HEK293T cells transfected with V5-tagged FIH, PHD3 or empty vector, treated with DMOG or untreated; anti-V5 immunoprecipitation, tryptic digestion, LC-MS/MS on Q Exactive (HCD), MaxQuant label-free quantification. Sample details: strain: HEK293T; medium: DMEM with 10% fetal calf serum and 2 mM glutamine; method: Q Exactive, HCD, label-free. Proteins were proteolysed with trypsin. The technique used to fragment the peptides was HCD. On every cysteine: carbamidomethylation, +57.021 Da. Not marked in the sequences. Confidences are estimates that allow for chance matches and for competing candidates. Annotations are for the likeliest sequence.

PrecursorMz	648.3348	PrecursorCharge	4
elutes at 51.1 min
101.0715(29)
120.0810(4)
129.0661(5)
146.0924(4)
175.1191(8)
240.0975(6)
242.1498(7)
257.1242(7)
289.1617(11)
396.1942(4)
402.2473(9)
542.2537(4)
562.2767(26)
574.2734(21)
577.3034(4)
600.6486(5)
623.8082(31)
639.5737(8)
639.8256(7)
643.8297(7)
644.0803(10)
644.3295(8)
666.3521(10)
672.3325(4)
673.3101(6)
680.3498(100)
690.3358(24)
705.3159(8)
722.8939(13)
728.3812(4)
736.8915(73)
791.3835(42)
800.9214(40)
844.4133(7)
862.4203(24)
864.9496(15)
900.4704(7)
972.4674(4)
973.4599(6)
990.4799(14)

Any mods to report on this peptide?
No.

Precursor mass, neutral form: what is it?
2589.310 Da, from (m/z − 1.00728) × 4.

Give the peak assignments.
680.3498 -> b(11)++; 736.8915 -> b(12)++; 791.3835 -> y(6); 800.9214 -> b(13)++; 623.8082 -> b(10)++; 101.0715 -> a(1); 562.2767 -> b(4); 862.4203 -> y(7); 690.3358 -> b(6); 574.2734 -> b(9)++; 864.9496 -> b(14)++; 990.4799 -> y(8); 289.1617 -> y(2); 644.0803 -> prec-NH3++++; 402.2473 -> y(3); 644.3295 -> prec-NH3++++ 13C; 175.1191 -> y(1); 242.1498 -> internal IQ; 900.4704 -> b(15)++; 844.4133 -> y(7)-H2O; 643.8297 -> prec-H2O++++; 257.1242 -> internal QQ; 673.3101 -> b(6)-NH3; 973.4599 -> y(8)-NH3; 129.0661 -> internal AG; 600.6486 -> b(15)+++; 972.4674 -> y(8)-H2O; 728.3812 -> b(12)-NH3++; 396.1942 -> y(6)++

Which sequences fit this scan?
1) QRNYAGRWDVLIQQATQCLNR 99%

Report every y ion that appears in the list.
y1, y2, y3, y6, y7 and y8.